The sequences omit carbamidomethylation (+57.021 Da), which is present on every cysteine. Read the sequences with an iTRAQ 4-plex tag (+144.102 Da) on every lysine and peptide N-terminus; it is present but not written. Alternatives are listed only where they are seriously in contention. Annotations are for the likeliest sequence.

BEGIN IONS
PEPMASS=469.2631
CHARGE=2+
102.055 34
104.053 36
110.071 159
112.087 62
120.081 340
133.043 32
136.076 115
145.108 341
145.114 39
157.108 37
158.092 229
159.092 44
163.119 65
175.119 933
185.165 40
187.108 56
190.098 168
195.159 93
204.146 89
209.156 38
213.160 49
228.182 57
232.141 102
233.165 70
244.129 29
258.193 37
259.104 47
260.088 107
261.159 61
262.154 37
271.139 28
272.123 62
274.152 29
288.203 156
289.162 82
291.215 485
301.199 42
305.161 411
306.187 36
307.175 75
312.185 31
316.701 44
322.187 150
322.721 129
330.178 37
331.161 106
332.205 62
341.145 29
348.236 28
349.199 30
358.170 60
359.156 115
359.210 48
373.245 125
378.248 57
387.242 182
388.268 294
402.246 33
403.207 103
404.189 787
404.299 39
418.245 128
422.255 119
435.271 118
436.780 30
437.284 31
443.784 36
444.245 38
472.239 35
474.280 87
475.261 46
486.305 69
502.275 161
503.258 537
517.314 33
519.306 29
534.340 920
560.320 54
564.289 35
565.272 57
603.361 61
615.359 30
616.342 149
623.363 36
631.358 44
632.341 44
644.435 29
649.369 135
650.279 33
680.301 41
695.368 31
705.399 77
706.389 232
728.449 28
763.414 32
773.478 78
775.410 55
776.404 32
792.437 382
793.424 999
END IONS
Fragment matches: {"112.087": "imm. R-NH3", "120.081": "imm. F", "145.108": "intact tag", "157.108": "y1-H2O", "158.092": "y1-NH3", "175.119": "y1", "185.165": "internal-VI-CO", "204.146": "a1", "213.160": "internal-VI", "232.141": "b1", "233.165": "internal-IF-CO", "261.159": "internal-IF", "272.123": "internal-GN[Deamidated]V", "289.162": "b2", "305.161": "y2-NH3", "322.187": "y2", "404.189": "b3", "418.245": "y3-NH3", "435.271": "y3", "475.261": "a4", "503.258": "b4", "517.314": "y4-NH3", "534.340": "y4", "616.342": "b5", "632.341": "y5-NH3", "649.369": "y5", "706.389": "y6", "763.414": "b6"}
Best match: SGN[Deamidated]VIFR - 0.99
Chemical formula: C39[13C]3H68N11[15N]O12; Calculated monoisotopic mass: 936.5151 Da; Precursor error: -3.6 ppm; Cleavages seen: 6 of 6; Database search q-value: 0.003; Neutral mass: 936.512 Da; Stretches of unproven order: none

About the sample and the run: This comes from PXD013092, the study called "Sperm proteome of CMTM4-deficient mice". Sample origin: Mus musculus. Cleaved with trypsin. Data acquired on Q Exactive.